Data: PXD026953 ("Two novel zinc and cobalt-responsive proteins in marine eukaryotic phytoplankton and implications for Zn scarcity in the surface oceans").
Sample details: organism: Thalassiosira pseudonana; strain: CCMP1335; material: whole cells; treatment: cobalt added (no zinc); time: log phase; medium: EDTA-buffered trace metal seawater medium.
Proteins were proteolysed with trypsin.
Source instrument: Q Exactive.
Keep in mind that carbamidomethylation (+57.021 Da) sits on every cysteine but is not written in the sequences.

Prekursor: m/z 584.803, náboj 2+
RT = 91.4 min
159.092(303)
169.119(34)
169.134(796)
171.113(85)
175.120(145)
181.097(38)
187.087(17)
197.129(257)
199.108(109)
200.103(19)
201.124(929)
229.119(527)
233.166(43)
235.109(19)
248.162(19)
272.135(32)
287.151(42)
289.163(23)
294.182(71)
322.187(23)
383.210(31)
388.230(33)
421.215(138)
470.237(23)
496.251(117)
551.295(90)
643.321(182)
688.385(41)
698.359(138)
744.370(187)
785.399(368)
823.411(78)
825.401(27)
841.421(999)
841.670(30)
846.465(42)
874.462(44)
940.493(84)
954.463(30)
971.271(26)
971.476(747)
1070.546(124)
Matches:
#1 DIVPTFSSFR: very high, 99%
PTMs: none; Calculated monoisotopic mass: 1167.5924 Da; Intensity explained: 51%; Bond coverage: 7 of 9; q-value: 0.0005; Neutral mass: 1167.591 Da; Order taken from the database: D1-I2
Ion assignments:
- 171.113: internal-PT-CO
- 175.120: y1
- 181.097: internal-PT-H2O
- 199.108: internal-PT
- 201.124: a2
- 229.119: b2
- 235.109: internal-FS
- 322.187: y2
- 421.215: y7^2
- 496.251: y4
- 643.321: y5
- 744.370: y6
- 823.411: y7-H2O
- 841.421: y7
- 940.493: y8
Likely also present: PVWSFYVNR, 2+, precursor 584.30. Ions: b2 197.129, y2 289.163, b3 383.210, y3 388.230, b4 470.237, y4 551.295, y5 698.359, y6 785.399, y7 971.476, y8 1070.546